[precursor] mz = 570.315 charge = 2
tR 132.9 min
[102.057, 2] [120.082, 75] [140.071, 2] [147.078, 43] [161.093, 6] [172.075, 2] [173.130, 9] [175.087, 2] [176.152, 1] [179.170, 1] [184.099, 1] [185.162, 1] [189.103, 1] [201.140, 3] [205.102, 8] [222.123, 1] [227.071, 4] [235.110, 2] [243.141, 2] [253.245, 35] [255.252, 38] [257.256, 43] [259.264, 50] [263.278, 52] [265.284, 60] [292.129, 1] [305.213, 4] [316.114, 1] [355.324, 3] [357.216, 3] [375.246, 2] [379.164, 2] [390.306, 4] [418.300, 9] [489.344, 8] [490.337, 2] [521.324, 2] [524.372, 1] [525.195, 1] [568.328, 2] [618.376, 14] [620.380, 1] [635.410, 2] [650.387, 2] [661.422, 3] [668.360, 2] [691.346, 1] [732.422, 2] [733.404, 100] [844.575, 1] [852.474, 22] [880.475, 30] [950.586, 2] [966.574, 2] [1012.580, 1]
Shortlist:
1) [TMTpro]-LAEDFLQ, 95%
Modified residues: a TMTpro tag on the N-terminus
Explained intensity: 43%
Backbone bonds with an ion: 6 of 6
From protein: Biphenyl hydrolase like (Bphl, G3IEG5)
Residues: 285-291
Neutral mass: 1138.615 Da
Identified fragments: 120.082 (immonium F); 147.078 (y1); 305.213 (intact tag); 316.114 (AED internal); 390.306 (a1); 418.300 (b1); 489.344 (b2); 618.376 (b3); 733.404 (b4); 880.475 (b5)

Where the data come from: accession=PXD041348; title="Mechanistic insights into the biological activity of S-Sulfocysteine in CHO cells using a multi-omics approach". Sample origin: Cricetulus griseus. The sample: run type: fraction series; strain: CHO-K1 GS; material: cells; extract: tryptic peptides, high pH reversed-phase fraction; fraction: fraction 2. Digested with trypsin. The mass spectrometer was timsTOF Pro.